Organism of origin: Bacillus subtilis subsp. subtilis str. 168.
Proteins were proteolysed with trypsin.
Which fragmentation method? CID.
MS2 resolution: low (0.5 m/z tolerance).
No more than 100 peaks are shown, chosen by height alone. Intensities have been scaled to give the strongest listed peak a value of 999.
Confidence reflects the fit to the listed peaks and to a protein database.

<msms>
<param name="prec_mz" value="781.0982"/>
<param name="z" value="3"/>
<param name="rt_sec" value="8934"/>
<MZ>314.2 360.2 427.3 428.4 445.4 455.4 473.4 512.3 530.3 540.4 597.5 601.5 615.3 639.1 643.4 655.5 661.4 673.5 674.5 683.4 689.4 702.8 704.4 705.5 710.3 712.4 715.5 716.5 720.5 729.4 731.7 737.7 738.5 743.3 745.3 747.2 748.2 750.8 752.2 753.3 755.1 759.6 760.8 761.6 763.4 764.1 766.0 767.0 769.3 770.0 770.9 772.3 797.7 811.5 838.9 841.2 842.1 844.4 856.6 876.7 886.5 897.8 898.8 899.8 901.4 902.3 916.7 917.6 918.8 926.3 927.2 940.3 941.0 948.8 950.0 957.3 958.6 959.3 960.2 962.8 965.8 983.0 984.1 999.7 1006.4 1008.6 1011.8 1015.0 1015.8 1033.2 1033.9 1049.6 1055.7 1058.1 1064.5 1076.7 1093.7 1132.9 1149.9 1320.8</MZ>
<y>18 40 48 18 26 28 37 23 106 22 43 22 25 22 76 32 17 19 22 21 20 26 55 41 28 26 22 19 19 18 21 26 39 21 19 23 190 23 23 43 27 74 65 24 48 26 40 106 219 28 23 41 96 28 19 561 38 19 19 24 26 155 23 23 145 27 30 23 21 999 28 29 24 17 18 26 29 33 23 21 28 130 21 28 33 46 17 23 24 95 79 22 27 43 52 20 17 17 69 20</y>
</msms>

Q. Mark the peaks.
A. y14++ (797.7), y15++ +S (841.2), y16++ +L (897.8), y17++ +G (926.3), y18++ +I (983.0), y19++ +T (1033.2), b3-H2O+ (360.2), b5-H2O+ (530.3), y13++ or b7+ (748.2)

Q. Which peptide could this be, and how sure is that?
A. EFTIGLSVSTLNNPFFVSLKK - near certain, 99%